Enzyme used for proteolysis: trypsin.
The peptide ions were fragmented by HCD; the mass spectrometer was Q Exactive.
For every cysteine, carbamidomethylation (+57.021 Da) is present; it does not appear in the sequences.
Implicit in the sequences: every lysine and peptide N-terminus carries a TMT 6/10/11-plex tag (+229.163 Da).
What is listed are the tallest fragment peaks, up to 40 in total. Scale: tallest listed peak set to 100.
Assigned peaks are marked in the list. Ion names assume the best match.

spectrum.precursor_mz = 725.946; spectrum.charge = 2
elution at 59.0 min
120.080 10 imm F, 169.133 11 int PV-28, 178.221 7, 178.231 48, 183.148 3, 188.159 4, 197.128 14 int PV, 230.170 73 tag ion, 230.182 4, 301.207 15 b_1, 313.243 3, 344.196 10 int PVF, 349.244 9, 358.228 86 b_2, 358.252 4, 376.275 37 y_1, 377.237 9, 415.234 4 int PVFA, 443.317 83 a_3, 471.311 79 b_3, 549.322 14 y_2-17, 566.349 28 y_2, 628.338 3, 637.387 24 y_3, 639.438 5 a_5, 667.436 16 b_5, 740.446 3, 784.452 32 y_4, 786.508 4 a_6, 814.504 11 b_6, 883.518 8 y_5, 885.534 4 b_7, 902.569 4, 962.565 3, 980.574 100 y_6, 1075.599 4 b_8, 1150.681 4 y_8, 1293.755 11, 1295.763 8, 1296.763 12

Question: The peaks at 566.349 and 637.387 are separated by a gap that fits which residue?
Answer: The observed gap, 71.038, agrees with the residue mass of alanine (A), 71.037.

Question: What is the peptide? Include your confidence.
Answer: AGIPVFAW[+3.9949]K
Probability: 90%

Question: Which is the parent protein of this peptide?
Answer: Adenosylhomocysteinase (Ahcy, P10760), residues 95 to 103.

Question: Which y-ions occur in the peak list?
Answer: y1, y2, y3, y4, y5, y6 and y8.

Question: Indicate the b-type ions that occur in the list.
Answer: b1, b2, b3, b5, b6, b7 and b8.